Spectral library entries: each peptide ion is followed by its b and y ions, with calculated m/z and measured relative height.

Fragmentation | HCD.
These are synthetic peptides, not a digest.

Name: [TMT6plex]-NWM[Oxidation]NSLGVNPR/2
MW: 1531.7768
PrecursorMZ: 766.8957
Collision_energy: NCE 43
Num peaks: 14
175.1190 28 y(1)
272.1717 54 y(2)
344.2131 100 b(1)
386.2146 11 y(3)
485.2831 8 y(4)
530.2924 27 b(2)
542.3045 13 y(5)
655.3886 10 y(6)
677.3278 5 b(3)
742.4206 8 y(7)
791.3708 2 b(4)
856.4636 13 y(8)
878.4028 3 b(5)
1048.5083 2 b(7)

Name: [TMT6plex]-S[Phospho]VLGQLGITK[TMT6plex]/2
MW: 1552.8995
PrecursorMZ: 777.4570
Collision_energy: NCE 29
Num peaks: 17
376.2757 78 y(1)
397.1686 77 b(1)
477.3234 83 y(2)
496.2370 12 b(2)
590.4075 17 y(3)
609.3210 56 b(3)
647.4290 100 y(4)
666.3425 21 b(4)
760.5130 59 y(5)
794.4011 30 b(5)
888.5716 17 y(6)
907.4852 21 b(6)
945.5930 64 y(7)
964.5066 6 b(7)
1058.6771 39 y(8)
1077.5907 12 b(8)
1157.7455 27 y(9)

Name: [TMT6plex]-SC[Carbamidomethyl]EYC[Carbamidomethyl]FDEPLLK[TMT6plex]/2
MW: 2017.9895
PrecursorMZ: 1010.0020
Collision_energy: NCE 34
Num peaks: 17
317.2022 19 b(1)
376.2757 91 y(1)
489.3598 40 y(2)
606.2755 48 b(3)
699.4966 96 y(4)
769.3388 22 b(4)
828.5392 61 y(5)
929.3694 31 b(5)
943.5662 13 y(6)
1076.4379 14 b(6)
1090.6345 16 y(7)
1191.4648 100 b(7)
1250.6653 15 y(8)
1320.5074 70 b(8)
1413.7285 8 y(9)
1417.5602 9 b(9)
1530.6443 21 b(10)